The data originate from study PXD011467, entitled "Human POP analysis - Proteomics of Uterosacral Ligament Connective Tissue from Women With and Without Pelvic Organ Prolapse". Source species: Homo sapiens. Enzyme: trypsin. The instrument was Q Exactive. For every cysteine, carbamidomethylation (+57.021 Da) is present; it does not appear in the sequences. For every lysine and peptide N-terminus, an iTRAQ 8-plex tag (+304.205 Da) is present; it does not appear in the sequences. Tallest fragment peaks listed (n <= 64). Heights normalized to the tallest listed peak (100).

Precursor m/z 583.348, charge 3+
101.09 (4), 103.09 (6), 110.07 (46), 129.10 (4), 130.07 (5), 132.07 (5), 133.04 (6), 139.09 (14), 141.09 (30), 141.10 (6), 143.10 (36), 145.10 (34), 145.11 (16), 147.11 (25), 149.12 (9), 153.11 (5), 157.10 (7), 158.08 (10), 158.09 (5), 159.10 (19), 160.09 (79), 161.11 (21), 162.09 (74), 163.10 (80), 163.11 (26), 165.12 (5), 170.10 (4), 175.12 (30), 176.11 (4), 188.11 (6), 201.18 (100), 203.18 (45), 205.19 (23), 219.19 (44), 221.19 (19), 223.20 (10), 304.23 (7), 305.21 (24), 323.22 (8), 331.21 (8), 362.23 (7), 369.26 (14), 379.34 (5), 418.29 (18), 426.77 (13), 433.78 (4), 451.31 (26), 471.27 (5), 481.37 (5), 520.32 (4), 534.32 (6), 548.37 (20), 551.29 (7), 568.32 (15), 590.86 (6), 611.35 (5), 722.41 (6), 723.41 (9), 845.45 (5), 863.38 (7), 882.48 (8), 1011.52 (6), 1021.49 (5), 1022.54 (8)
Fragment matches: y1 = 175.12, y4 = 471.27, y5 = 568.32, y9 = 882.48, y10 = 1011.52, b1(2+) = 369.26, b2(2+) = 433.78, b5(2+) = 534.32, b6(2+) = 590.86, y1-NH3 = 158.09, y5-NH3 = 551.29
Peptide candidates: {"KEGGSLPPQAR": 0.90}
Mods: only the fixed ones
Molecular formula: C62[13C]14H130N22[15N]2O22
Theoretical neutral mass: 1747.0202 Da
Bonds covered: 6 of 10
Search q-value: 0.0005
Protein match: Basement membrane-specific heparan sulfate proteoglycan core protein (HSPG2, P98160)
Location: 1991-2001
Neutral mass: 1747.022 Da